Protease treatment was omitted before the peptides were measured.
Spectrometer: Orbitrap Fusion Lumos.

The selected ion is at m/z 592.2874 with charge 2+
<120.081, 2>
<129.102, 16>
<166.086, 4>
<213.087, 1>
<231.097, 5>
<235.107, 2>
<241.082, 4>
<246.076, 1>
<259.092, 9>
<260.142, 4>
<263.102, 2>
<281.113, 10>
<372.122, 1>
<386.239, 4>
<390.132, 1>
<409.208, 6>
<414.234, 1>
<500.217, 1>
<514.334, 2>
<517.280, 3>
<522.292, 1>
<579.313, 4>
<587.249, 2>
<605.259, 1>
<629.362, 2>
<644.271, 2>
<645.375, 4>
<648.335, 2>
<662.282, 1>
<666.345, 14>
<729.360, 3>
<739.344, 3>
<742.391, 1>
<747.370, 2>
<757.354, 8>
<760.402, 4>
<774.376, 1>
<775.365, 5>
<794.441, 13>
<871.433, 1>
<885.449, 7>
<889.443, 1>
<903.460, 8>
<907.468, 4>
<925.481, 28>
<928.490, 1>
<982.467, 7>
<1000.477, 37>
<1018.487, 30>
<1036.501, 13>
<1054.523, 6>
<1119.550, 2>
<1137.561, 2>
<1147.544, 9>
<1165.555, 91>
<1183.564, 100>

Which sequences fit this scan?
EEMKSGLKDF
Match probability: 0.99

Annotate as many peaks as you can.
imm(F) 120.081, y1 166.086, a2 231.097, b2-H2O 241.082, b2 259.092, internal MK 260.142, y2-H2O 263.102, y2 281.113, b3-H2O 372.122, internal KSGL 386.239, b3 390.132, y3 409.208, internal GLKD 414.234, b4-H2O 500.217, y4 522.292, y5 579.313, b5-H2O 587.249, b5 605.259, b6-H2O 644.271, y6-H2O 648.335, b6 662.282, y6 666.345, a7 747.370, b7-H2O 757.354, b7 775.365, y7 794.441, b8-H2O 885.449, b8 903.460, y8-H2O 907.468, y8 925.481, b9-H2O 1000.477, b9 1018.487, y9 1054.523, prec 1183.564

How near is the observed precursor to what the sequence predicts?
The calculated value is m/z 592.2868, and the resulting error is +1.0 ppm.

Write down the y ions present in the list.
y1, y2, y3, y4, y5, y6, y7, y8 and y9.

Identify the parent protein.
RANBP2-like and GRIP domain-containing protein 1 (RGPD1, P0DJD0), residues 1180 to 1189; number of other genes with the same peptide: 6.

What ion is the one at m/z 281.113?
The peak at m/z 281.113 is the ion y2, which here means the last 2 residues (DF), charge 1+.